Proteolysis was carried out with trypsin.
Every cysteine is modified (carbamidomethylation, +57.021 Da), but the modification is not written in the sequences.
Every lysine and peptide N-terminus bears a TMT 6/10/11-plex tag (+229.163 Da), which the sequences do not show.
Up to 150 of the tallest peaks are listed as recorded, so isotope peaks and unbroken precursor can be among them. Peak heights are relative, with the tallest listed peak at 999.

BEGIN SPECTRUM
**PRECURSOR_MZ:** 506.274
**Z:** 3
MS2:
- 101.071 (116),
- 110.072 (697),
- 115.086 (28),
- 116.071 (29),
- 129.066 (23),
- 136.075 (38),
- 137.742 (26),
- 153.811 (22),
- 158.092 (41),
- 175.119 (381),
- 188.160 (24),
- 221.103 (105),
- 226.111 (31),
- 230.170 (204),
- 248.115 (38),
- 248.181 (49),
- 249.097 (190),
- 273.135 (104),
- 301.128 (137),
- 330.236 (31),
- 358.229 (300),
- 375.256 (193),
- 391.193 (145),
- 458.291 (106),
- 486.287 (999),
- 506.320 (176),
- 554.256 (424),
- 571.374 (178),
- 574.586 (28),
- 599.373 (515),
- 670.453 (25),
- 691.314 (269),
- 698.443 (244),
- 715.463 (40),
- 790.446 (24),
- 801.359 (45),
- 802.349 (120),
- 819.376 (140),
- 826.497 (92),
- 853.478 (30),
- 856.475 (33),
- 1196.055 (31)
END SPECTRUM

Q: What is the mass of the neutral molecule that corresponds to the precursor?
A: The expression (m/z − 1.00728) × 3 evaluates to 1515.800 Da.

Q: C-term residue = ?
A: Arginine, symbol R.

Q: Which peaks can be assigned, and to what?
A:
486.287  b2
110.072  imm H
599.373  b3
554.256  y4
175.119  y1
358.229  b1
691.314  y5
698.443  b4
230.170  cleaved tag
571.374  a3
391.193  y3
819.376  y6
301.128  int HY
802.349  y6-NH3
101.071  imm Q
458.291  a2
273.135  int HY-CO
826.497  b5
801.359  y6-H2O
158.092  y1-NH3
136.075  imm Y
330.236  a1

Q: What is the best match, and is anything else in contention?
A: QQLVQHYSER, probability 0.99

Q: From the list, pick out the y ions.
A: y1, y3, y4, y5 and y6.

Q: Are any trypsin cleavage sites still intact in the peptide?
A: No.

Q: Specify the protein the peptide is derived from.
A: Tyrosine-protein kinase Fyn (FYN, P06241), residues 225 to 234.

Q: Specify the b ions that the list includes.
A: b1, b2, b3, b4 and b5.